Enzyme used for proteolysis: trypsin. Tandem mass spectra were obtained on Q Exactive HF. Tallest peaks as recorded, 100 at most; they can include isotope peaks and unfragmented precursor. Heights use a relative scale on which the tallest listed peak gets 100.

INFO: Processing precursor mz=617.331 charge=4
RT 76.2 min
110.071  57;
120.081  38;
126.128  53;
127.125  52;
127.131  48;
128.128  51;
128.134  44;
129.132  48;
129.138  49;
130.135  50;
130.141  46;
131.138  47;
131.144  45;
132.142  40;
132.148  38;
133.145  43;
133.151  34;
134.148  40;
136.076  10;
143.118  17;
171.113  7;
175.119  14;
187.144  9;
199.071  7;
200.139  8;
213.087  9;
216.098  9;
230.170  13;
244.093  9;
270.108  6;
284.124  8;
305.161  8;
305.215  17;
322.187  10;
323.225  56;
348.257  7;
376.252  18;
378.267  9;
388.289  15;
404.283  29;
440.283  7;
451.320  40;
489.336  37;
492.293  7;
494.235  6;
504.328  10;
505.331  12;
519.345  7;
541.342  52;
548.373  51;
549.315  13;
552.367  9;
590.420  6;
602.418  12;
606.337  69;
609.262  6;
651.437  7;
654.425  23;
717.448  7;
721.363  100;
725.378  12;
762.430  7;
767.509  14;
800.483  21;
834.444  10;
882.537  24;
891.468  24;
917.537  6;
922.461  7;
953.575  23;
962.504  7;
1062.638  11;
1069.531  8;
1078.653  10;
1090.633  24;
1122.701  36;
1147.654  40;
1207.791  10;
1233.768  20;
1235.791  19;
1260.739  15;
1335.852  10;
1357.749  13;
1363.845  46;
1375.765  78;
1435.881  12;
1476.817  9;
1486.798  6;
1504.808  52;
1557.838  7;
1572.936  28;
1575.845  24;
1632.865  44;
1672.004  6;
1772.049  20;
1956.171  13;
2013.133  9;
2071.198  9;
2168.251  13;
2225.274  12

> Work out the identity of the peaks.
110.07: Imm-H; 120.08: Imm-F; 126.13: reporter ion; 127.13: reporter ion; 127.13: reporter ion; 128.13: reporter ion; 128.13: reporter ion; 129.13: reporter ion; 129.14: reporter ion; 130.14: reporter ion; 130.14: reporter ion; 131.14: reporter ion; 131.14: reporter ion; 132.14: reporter ion; 132.15: reporter ion; 133.15: reporter ion; 133.15: reporter ion; 134.15: reporter ion; 143.12: internal-GL-CO; 171.11: internal-GL; 175.12: y(1); 305.16: y(2)-NH3; 305.22: cleaved tag; 322.19: y(2); 404.28: b(1); 492.29: y(4); 541.34: b(2); 549.32: y(5); 606.34: y(6); 654.43: b(3); 721.36: y(7); 767.51: b(4); 834.44: y(8); 882.54: b(5); 891.47: y(9); 953.58: b(6); 962.50: y(10); 1062.64: a(7); 1090.63: b(7); 1147.65: b(8); 1260.74: b(9); 1357.75: b(10)-H2O; 1375.77: b(10); 1476.82: a(11); 1486.80: b(11)-H2O; 1504.81: b(11); 1557.84: b(12)-H2O; 1575.85: b(12); 1632.87: b(13)

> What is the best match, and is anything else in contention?
#1 (+304.21)-VHLLN(+0.98)AHGLDEAGIDGGGIFR, 0.99

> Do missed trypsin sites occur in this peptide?
No missed cleavages.

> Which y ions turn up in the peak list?
y1, y2, y4, y5, y6, y7, y8, y9 and y10.

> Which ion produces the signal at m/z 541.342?
m/z: 541.342 | Ion: b(2) | Description: the first 2 residues (VH), charge 1+